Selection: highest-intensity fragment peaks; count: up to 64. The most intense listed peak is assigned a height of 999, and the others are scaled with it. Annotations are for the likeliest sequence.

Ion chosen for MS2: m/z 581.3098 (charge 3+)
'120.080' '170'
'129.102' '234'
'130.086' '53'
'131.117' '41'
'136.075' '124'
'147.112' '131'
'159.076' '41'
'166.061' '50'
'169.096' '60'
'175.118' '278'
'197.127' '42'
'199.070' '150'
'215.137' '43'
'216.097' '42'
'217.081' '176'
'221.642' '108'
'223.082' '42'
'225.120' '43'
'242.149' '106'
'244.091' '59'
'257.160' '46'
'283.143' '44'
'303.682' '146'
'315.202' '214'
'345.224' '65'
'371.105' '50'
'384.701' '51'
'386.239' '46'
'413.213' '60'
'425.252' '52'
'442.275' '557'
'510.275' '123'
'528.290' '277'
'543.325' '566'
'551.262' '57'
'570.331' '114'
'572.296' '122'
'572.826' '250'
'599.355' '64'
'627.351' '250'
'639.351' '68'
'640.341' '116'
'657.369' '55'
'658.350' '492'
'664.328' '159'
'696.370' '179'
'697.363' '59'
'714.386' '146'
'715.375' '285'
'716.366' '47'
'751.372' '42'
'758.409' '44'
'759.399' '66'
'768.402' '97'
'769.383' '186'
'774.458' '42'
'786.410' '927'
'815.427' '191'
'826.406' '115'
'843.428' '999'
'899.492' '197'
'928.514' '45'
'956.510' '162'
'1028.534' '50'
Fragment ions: y1 at 175.12 | y3 at 345.22 | y4 at 442.28 | y4++ at 221.64 | y5 at 543.33 | y6 at 658.35 | y7 at 786.41 | y8 at 899.49 | y9 at 1028.53 | b4 at 528.29 | b5 at 627.35 | b6 at 714.39 | b7 at 843.43 | b8 at 956.51 | y2-NH3 at 257.16 | y4-NH3 at 425.25 | y6-H2O at 640.34 | y7-H2O at 768.40 | y7-NH3 at 769.38 | y7-H2O++ at 384.70 | b4-H2O at 510.28 | b6-H2O at 696.37 | b6-NH3 at 697.36 | b7-NH3 at 826.41 | b7-H2O++ at 413.21 | a8 at 928.51 | internal PA at 169.10 | internal SE-H2O at 199.07 | internal QD-CO at 216.10 | internal SE at 217.08 | internal LQ at 242.15 | internal QD at 244.09
ID: [Carbamidomethyl]-RLNSVSELQDTPAVR
Conf.: 0.70

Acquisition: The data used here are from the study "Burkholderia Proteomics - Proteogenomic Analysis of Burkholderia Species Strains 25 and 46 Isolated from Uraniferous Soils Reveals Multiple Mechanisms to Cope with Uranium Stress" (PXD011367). Species sampled: Burkholderia sp. H5.7(2011). Sample details: strain: SRS-46; genome: SAMN08567954; material: cells; treatment: untreated (no uranium); dose: 0 µM uranium; time: 1 day; medium: 4 M medium with 0.04% yeast extract. Peptides were generated by digestion with trypsin. For these measurements the instrument was Q Exactive.